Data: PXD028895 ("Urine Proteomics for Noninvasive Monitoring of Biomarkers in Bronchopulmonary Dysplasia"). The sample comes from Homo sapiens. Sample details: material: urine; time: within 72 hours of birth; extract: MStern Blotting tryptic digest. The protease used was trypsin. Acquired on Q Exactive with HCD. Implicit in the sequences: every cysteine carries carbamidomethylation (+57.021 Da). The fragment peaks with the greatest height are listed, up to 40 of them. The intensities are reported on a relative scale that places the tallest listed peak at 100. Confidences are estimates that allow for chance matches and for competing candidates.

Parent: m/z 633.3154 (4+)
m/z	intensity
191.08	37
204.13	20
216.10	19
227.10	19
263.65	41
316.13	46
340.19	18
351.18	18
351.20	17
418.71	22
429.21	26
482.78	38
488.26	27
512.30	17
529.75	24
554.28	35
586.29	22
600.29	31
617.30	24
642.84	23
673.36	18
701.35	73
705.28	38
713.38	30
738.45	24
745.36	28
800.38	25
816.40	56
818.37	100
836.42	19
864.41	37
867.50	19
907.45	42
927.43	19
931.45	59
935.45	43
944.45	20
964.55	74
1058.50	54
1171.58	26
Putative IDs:
  SMGGKEDLIWELLNQAQEHFGK, very strong
Formula: C112H172N30O35S
Matched intensity: 50%
Cleavages seen: 13 of 21
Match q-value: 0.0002
Observed mass: 2529.232 Da
Ions assigned: a2 at 191.08, y2 at 204.13, int. WE at 316.13, y3 at 351.20, int. IWE at 429.21, y4 at 488.26, y9++ at 529.75, y10++ at 586.29, y5 at 617.30, y11++ at 642.84, b7 at 705.28, y6 at 745.36, y7 at 816.40, b8 at 818.37, y8-NH3 at 927.43, b9 at 931.45, y8 at 944.45, y9 at 1058.50, y10 at 1171.58